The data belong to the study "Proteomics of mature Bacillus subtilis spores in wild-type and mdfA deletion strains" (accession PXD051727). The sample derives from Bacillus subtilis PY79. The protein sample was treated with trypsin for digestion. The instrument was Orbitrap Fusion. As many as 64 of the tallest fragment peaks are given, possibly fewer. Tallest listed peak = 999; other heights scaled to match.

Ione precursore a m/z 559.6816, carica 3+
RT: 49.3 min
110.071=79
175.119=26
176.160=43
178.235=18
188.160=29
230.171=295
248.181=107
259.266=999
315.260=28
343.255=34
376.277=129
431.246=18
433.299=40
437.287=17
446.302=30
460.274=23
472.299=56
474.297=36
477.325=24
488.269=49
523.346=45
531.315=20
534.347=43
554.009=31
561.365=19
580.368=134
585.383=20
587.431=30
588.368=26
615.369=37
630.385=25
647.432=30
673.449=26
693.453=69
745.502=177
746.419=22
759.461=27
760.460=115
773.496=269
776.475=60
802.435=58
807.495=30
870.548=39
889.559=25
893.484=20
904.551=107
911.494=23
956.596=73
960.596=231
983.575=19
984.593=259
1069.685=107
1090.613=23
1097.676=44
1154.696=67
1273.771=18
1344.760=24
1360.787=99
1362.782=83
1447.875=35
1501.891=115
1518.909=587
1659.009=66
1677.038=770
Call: [TMT6plex]-K[TMT6plex]GEPNLGFK[TMT6plex] [99%]
Modified residues: a TMT 6/10/11-plex tag on the N-terminus, a TMT 6/10/11-plex tag on K1 and a TMT 6/10/11-plex tag on K9 | Precursor mass error: -0.0 ppm | Share of listed intensity explained: 43% | Bonds covered: 7 of 8 | From protein: Probable fructose-bisphosphate aldolase (fbaA, P13243) | Position in protein: 185-193 | Observed mass: 1676.023 Da | Termini: one end was not made by the enzyme
Peak assignments: 1677.038 = prec; 230.171 = intact tag; 773.496 = b3; 984.593 = b5; 745.502 = a3; 580.368 = y3; 376.277 = y1; 904.551 = y6; 1069.685 = a6; 956.596 = a5; 693.453 = y4; 1154.696 = b7; 523.346 = y2; 1097.676 = b6; 870.548 = b4; 554.009 = prec-NH3+++; 587.431 = b1; 807.495 = y5; 1090.613 = y8